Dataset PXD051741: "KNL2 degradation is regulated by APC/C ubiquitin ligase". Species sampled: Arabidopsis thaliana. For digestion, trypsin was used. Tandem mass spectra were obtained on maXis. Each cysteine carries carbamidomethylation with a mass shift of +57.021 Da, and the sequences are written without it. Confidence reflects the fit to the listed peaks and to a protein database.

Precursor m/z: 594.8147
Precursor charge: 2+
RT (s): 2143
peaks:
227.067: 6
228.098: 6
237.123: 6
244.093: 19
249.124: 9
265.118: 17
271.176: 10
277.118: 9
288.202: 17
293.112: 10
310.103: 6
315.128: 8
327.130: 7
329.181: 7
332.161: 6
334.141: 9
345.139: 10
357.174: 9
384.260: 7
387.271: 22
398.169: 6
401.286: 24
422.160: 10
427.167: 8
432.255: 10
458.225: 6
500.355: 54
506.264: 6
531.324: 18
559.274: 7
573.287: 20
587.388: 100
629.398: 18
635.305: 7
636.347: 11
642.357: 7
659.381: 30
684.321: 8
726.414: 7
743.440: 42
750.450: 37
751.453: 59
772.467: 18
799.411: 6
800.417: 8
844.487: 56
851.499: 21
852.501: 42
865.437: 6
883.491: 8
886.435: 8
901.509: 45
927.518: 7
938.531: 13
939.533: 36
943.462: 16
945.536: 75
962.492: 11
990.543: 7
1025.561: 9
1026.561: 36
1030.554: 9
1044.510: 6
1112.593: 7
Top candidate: DQTTNELVIR
Estimated probability: 0.99
Modified residues: none
Elemental formula: C49H85N15O19
Calculated monoisotopic mass: 1187.6146 Da
Share of listed intensity explained: 32%
Backbone bonds with an ion: 7 of 9
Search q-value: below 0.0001
Stretches of unproven order: D1-Q2, I9-R10
Explained peaks: y2 = 288.202, y3 = 387.271, y4 = 500.355, y5 = 629.398, y6 = 743.440, y7 = 844.487, y8 = 945.536, b2 = 244.093, b3 = 345.139, y2-NH3 = 271.176, y6-NH3 = 726.414, y8-H2O = 927.518, b2-NH3 = 227.067, b3-H2O = 327.130, int(NEL) = 357.174, int(TNEL) = 458.225